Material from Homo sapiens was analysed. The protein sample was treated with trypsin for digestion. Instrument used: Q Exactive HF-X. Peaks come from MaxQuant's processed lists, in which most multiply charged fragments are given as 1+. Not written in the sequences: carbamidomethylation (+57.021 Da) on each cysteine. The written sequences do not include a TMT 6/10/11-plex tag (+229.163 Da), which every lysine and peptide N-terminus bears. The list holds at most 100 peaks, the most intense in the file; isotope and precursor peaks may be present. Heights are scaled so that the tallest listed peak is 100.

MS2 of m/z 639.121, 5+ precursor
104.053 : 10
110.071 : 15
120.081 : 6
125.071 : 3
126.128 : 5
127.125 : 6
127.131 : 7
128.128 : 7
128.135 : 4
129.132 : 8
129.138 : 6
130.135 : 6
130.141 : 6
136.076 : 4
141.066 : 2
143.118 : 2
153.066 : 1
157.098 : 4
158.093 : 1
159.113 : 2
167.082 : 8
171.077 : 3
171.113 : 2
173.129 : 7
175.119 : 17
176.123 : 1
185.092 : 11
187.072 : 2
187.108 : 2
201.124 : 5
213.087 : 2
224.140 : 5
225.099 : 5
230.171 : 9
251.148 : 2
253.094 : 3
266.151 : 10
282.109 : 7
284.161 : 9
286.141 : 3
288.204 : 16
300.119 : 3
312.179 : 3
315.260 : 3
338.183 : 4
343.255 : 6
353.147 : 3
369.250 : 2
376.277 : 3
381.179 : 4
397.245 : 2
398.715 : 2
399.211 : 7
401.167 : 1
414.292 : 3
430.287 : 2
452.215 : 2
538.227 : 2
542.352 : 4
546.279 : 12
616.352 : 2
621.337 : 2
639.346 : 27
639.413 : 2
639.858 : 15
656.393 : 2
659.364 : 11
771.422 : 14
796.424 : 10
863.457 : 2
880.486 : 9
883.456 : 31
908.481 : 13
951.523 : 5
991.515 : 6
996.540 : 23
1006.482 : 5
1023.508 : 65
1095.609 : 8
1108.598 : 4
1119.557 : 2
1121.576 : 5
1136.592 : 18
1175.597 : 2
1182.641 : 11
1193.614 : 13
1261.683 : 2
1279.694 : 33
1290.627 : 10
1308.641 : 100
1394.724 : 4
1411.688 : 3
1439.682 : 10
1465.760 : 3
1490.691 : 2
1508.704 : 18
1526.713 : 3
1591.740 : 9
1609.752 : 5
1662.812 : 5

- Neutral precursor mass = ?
  By the relation M = (m/z − 1.00728) × 5, M is 3190.569 Da.

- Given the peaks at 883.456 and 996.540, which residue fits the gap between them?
  Difference 113.084, in line with leucine or isoleucine (L/I) (residue mass 113.084).

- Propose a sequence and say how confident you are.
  {"IAQNDHDLGDMSTVADPSVISHLFSHR": "firm, 99%"}

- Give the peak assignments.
  y1 +R at 175.119, y2 +H at 312.179, y3 +S at 399.211, y4 +F at 546.279, y5 +L at 659.364, y6 +H at 796.424, y6(2+) at 398.715, y7 +S at 883.456, y8 +I at 996.540, y9 +V at 1095.609, y10 +S at 1182.641, y11 +P at 1279.694, y12 +D at 1394.724, y13 +A at 1465.760, b1 +I at 343.255, b2 +A at 414.292, b3 +Q at 542.352, b4 +N at 656.393, b5 +D at 771.422, b6 +H at 908.481, b7 +D at 1023.508, b8 +L at 1136.592, b9 +G at 1193.614, b10 +D at 1308.641, b11 +M at 1439.682, b12 +S at 1526.713, y1-NH3 at 158.093, y11-H2O at 1261.683, b8-NH3 at 1119.557, b9-H2O at 1175.597, b10-H2O at 1290.627, b12-H2O at 1508.704, b13-H2O at 1609.752, a1 at 315.260, a6 at 880.486, a8 at 1108.598, a11 at 1411.688, int(LG-CO) at 143.118, int(PS-CO) at 157.098, int(SV-CO) at 159.113, int(PS-H2O) at 167.082, int(LG) at 171.113, int(TV-CO) at 173.129, int(PS) at 185.092, int(AD) at 187.072, int(SV) at 187.108, int(TV) at 201.124, int(DP) at 213.087, int(SH) at 225.099, int(DH) at 253.094, int(PSV-H2O) at 266.151, int(DPS-H2O) at 282.109, int(PSV) at 284.161, int(DLG) at 286.141, int(DPS) at 300.119, int(ISH) at 338.183, int(PSVI) at 397.245, int(DLGD) at 401.167, int(PSVISH) at 621.337, imm(M) at 104.053, imm(H) at 110.071, imm(F) at 120.081, tag ion at 230.171, reporter ion at 126.128, reporter ion at 127.125, reporter ion at 127.131, reporter ion at 128.128, reporter ion at 128.135, reporter ion at 129.132, reporter ion at 129.138, reporter ion at 130.135, reporter ion at 130.141, y1+i at 176.123

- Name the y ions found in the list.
  y1, y2, y3, y4, y5, y6, y7, y8, y9, y10, y11, y12 and y13.

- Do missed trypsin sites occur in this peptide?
  Zero.